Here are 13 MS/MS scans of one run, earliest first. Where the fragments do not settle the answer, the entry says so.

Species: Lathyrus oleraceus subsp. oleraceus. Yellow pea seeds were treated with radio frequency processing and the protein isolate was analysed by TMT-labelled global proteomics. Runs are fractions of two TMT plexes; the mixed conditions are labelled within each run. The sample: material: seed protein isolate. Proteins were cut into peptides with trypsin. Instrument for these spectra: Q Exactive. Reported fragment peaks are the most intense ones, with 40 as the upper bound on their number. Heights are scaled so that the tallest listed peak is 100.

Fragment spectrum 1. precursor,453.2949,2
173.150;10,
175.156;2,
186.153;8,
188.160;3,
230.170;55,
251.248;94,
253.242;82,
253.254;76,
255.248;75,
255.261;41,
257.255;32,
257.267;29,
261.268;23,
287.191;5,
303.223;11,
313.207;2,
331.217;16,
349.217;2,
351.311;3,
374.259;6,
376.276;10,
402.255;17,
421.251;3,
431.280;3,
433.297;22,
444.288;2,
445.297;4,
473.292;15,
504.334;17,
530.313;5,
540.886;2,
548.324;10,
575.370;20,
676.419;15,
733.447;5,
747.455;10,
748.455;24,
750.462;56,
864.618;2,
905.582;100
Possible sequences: none found
Precursor neutral mass: 904.575 Da

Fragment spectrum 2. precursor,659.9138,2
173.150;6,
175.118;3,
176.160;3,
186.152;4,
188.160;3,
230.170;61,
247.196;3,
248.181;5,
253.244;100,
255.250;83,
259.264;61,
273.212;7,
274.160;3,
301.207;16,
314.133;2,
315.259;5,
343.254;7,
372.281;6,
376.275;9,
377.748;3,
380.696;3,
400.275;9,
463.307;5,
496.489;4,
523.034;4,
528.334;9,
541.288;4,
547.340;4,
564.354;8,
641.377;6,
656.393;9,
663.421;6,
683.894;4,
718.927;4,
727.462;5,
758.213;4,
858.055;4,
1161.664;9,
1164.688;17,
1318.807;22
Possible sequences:
1. [TMT6plex]-AVQQVTSK[TMT6plex], probable, 90%
Intensity explained: 32%
Protein: Transmembrane protein (KIW84_072066, A0A9D4VL80)
Protein positions: 254-261
Precursor neutral mass: 1317.813 Da
Peak annotations: 230.17 -> cleaved tag, 273.21 -> a(1), 301.21 -> b(1), 372.28 -> a(2), 376.28 -> y(1), 400.28 -> b(2), 463.31 -> y(2), 528.33 -> b(3), 564.35 -> y(3), 656.39 -> b(4), 663.42 -> y(4), 1318.81 -> prec

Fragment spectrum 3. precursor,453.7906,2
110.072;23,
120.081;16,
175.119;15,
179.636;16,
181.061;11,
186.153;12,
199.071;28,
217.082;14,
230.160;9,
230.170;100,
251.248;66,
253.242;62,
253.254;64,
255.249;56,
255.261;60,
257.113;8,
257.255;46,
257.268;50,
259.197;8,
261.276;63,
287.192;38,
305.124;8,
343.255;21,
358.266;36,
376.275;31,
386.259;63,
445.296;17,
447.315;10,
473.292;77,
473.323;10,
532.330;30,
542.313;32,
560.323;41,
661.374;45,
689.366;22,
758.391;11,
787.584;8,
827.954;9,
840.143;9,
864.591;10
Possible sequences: no confident match
Precursor neutral mass: 905.567 Da

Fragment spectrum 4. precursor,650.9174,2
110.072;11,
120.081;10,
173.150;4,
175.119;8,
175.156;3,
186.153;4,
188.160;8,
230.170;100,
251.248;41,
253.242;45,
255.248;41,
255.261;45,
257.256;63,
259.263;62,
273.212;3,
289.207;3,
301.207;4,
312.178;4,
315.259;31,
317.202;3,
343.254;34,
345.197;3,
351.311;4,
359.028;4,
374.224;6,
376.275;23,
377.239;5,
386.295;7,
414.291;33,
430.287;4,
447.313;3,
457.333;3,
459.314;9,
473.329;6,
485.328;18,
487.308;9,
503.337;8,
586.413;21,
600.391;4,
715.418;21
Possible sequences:
1. [TMT6plex]-SGIIDPLK[TMT6plex], likely, 70%
Precursor neutral mass: 1299.820 Da
Peak annotations: 230.17 -> cleaved tag, 289.21 -> a(1), 317.20 -> b(1), 374.22 -> b(2), 376.28 -> y(1), 459.31 -> a(3), 487.31 -> b(3), 586.41 -> y(3), 600.39 -> b(4), 715.42 -> b(5)

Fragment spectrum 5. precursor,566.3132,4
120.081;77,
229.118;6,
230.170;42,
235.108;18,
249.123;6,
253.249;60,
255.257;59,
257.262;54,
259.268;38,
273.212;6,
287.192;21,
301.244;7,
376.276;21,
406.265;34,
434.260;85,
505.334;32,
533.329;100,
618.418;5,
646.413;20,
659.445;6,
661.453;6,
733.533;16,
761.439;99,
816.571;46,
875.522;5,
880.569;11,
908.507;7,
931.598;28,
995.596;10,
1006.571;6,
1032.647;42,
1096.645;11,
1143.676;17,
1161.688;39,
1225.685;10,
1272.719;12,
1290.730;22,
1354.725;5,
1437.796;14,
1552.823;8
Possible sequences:
1. [TMT6plex]-GFVIDFEETDM[Oxidation]K[TMT6plex]K[TMT6plex], confident, 99%
Intensity explained: 73%
Protein: Oil body-associated protein 2A (KIW84_015179, A0A9D5BQ22)
Protein positions: 229-241
Precursor neutral mass: 2261.224 Da
Peak annotations: 120.08 -> imm(F), 229.12 -> internal ID, 230.17 -> cleaved tag, 287.19 -> b(1), 376.28 -> y(1), 406.27 -> a(2), 434.26 -> b(2), 505.33 -> a(3), 533.33 -> b(3), 618.42 -> a(4), 646.41 -> b(4), 733.53 -> y(2), 761.44 -> b(5), 816.57 -> y(3)-CH4SO, 880.57 -> y(3), 908.51 -> b(6), 931.60 -> y(4)-CH4SO, 995.60 -> y(4), 1032.65 -> y(5)-CH4SO, 1096.65 -> y(5), 1161.69 -> y(6)-CH4SO, 1225.69 -> y(6), 1290.73 -> y(7)-CH4SO, 1354.73 -> y(7), 1437.80 -> y(8)-CH4SO, 1552.82 -> y(9)-CH4SO

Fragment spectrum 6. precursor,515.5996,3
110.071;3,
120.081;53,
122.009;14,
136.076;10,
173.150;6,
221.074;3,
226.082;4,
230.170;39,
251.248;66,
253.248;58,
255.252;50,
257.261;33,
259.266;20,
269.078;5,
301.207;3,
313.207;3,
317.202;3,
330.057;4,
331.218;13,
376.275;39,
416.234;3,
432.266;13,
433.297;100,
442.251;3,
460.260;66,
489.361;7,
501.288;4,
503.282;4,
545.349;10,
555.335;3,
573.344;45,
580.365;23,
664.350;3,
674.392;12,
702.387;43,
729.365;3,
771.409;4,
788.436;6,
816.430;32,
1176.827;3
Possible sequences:
1. [+229.1629]-TELENC[+45.9877]FGK[+229.1629], probable, 90%
Precursor neutral mass: 1543.777 Da
Peak annotations: 120.08 -> imm(F), 230.17 -> cleaved tag, 331.22 -> b(1), 376.28 -> y(1), 432.27 -> a(2), 433.30 -> y(2), 442.25 -> b(2)-H2O, 460.26 -> b(2), 545.35 -> a(3), 555.34 -> b(3)-H2O, 573.34 -> b(3), 580.37 -> y(3), 674.39 -> a(4), 702.39 -> b(4), 729.37 -> y(4), 788.44 -> a(5), 816.43 -> b(5)

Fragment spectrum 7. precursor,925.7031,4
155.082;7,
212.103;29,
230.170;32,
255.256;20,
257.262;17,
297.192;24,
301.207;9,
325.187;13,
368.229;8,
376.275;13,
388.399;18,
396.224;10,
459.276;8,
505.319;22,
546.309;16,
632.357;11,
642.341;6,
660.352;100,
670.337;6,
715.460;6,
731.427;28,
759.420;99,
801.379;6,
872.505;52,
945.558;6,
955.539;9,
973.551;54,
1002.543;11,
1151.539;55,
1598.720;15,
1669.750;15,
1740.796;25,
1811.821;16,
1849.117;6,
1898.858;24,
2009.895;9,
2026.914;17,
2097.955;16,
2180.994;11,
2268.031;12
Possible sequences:
1. [+229.1629]-ATGSNVITPGGLASM[+15.9949]AQSAAAFNADC[+45.9877]PREDEK[+229.1629], probable, 90%
Protein: SMP domain-containing protein (KIW84_065611, A0A9D4WHP1)
Protein positions: 164-195
Precursor neutral mass: 3698.783 Da
Peak annotations: 155.08 -> internal PG, 212.10 -> internal PGG, 230.17 -> cleaved tag, 301.21 -> b(1), 325.19 -> internal PGGL, 376.28 -> y(1), 396.22 -> internal PGGLA, 459.28 -> b(3), 505.32 -> y(2), 546.31 -> b(4), 632.36 -> a(5), 642.34 -> b(5)-H2O, 660.35 -> b(5), 731.43 -> a(6), 759.42 -> b(6), 872.51 -> b(7), 945.56 -> a(8), 955.54 -> b(8)-H2O, 973.55 -> b(8), 1002.54 -> y(6), 1151.54 -> y(7), 1598.72 -> y(11), 1669.75 -> y(12), 1740.80 -> y(13), 1811.82 -> y(14), 1898.86 -> y(15), 2009.90 -> y(16)-NH3, 2026.91 -> y(16), 2097.96 -> y(17), 2180.99 -> y(18)-CH4SO, 2268.03 -> y(19)-CH4SO

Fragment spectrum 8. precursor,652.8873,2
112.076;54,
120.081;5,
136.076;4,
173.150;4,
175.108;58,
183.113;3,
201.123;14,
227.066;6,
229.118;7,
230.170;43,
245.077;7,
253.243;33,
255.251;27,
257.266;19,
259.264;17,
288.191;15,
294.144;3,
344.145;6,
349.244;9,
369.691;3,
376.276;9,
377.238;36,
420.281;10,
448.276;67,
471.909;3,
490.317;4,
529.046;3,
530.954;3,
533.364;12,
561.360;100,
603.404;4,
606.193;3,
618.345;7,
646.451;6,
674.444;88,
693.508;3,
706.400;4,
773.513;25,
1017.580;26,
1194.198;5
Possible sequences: no confident match
Precursor neutral mass: 1303.760 Da

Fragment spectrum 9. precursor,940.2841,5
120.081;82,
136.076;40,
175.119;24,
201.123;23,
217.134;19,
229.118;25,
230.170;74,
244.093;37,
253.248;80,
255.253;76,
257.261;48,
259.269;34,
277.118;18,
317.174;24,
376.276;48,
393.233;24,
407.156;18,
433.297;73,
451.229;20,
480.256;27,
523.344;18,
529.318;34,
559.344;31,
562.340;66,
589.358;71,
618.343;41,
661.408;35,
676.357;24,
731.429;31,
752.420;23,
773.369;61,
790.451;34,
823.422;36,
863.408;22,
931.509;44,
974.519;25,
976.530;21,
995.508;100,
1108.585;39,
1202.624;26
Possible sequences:
1. [TMT6plex]-M[Oxidation]LVYQDLLTGDELLSDSYPYK[TMT6plex]EIENGM[Oxidation]LWEVEGK[TMT6plex], probable, 90%
Intensity explained: 45%
Protein: Translationally-controlled tumor protein homolog (TCTP, P50906)
Protein positions: 1-34
Precursor neutral mass: 4696.384 Da
Peak annotations: 136.08 -> imm(Y), 230.17 -> cleaved tag, 376.28 -> y(1), 407.16 -> internal YQD, 433.30 -> y(2), 480.26 -> y(6)-NH3++, 562.34 -> y(3), 589.36 -> b(3), 661.41 -> y(4), 752.42 -> b(4), 790.45 -> y(5), 931.51 -> b(6)-CH4SO, 976.53 -> y(6), 995.51 -> b(6), 1108.59 -> b(7)

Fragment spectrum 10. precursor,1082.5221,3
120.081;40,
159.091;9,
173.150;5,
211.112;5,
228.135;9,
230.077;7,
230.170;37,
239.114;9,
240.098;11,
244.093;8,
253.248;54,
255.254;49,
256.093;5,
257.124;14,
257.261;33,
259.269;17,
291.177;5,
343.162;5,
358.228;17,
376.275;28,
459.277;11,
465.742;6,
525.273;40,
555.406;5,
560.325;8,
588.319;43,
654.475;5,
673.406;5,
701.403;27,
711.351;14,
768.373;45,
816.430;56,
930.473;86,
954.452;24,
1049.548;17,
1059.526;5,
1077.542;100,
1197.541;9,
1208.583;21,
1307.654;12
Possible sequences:
1. [+229.1629]-QTEIDNFMVQQLDGTVNEWGWC[+45.9877]K[+229.1629], probable, 90%
Precursor neutral mass: 3244.544 Da
Peak annotations: 120.08 -> imm(F), 159.09 -> imm(W), 228.14 -> internal VQ, 230.08 -> internal DN, 230.17 -> cleaved tag, 244.09 -> internal NE, 257.12 -> internal QQ, 343.16 -> internal IDN, 358.23 -> b(1), 376.28 -> y(1), 459.28 -> b(2), 525.27 -> y(2), 560.33 -> a(3), 588.32 -> b(3), 673.41 -> a(4), 701.40 -> b(4), 711.35 -> y(3), 768.37 -> y(4), 816.43 -> b(5), 930.47 -> b(6), 954.45 -> y(5), 1049.55 -> a(7), 1059.53 -> b(7)-H2O, 1077.54 -> b(7), 1197.54 -> y(7), 1208.58 -> b(8), 1307.65 -> b(9)

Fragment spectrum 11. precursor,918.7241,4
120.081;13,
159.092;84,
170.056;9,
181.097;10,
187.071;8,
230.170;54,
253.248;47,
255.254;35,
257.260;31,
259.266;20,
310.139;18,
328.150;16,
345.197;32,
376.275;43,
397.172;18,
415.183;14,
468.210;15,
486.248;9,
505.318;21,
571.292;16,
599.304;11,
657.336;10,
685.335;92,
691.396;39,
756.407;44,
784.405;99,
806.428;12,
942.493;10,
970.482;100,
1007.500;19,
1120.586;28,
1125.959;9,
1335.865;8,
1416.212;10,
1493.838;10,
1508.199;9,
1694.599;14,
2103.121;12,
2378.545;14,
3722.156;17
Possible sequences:
1. [TMT6plex]-DPENVWPTESALVWGELSQAIISNDWEK[TMT6plex], probable, 90%
Intensity explained: 71%
Protein: Uncharacterized protein (KIW84_040507, A0A9D5AQX0)
Protein positions: 298-325
Precursor neutral mass: 3670.867 Da
Peak annotations: 159.09 -> imm(W), 187.07 -> internal GE, 230.17 -> cleaved tag, 310.14 -> internal PTE-H2O, 328.15 -> internal PTE, 345.20 -> b(1), 376.28 -> y(1), 415.18 -> internal PTES, 505.32 -> y(2), 571.29 -> b(3), 599.30 -> internal PTESAL, 657.34 -> a(4), 685.34 -> b(4), 691.40 -> y(3), 756.41 -> a(5), 784.41 -> b(5), 806.43 -> y(4), 942.49 -> a(6), 970.48 -> b(6), 1007.50 -> y(6), 1120.59 -> y(7)

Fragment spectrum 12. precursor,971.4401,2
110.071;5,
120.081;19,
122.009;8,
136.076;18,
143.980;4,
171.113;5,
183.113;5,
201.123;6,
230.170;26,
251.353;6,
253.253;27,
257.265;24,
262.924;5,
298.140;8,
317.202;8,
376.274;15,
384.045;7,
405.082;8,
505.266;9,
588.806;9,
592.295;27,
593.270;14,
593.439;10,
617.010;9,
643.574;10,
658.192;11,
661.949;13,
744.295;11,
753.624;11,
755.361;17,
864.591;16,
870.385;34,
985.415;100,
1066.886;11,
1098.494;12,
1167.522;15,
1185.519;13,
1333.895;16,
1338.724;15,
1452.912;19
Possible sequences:
1. [+229.1629]-SMGSYDDISC[+45.9877]IVVMF, probable, 90%
Protein: protein-serine/threonine phosphatase (KIW84_072364, A0A9D4ZU94)
Protein positions: 306-320
Precursor neutral mass: 1940.866 Da
Peak annotations: 120.08 -> imm(F), 136.08 -> imm(Y), 183.11 -> internal IS-H2O, 201.12 -> internal IS, 230.17 -> cleaved tag, 317.20 -> b(1), 505.27 -> b(3), 592.30 -> b(4), 755.36 -> b(5), 870.39 -> b(6), 985.42 -> b(7), 1098.49 -> b(8), 1167.52 -> b(9)-H2O, 1185.52 -> b(9)

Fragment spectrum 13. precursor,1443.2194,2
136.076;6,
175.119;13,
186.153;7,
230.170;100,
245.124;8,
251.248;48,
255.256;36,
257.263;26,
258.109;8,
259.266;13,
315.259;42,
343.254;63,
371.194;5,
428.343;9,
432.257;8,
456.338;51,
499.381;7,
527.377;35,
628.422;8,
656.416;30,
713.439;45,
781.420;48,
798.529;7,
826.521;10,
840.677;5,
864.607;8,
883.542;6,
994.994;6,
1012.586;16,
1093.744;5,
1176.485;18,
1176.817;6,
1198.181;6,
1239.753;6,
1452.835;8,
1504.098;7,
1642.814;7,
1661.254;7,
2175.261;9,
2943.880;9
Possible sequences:
1. [+229.1629]-ILAEGIGEVQEIIDMC[+45.9877]DYSVGLSR, probable, 90%
Precursor neutral mass: 2884.424 Da
Peak annotations: 136.08 -> imm(Y), 175.12 -> y(1), 230.17 -> cleaved tag, 245.12 -> y(2)-NH3, 258.11 -> internal QE, 315.26 -> a(1), 343.25 -> b(1), 371.19 -> internal QEI, 428.34 -> a(2), 432.26 -> y(4), 456.34 -> b(2), 499.38 -> a(3), 527.38 -> b(3), 628.42 -> a(4), 656.42 -> b(4), 713.44 -> b(5), 781.42 -> y(7), 798.53 -> a(6), 826.52 -> b(6), 883.54 -> b(7), 1012.59 -> b(8), 1176.49 -> y(10)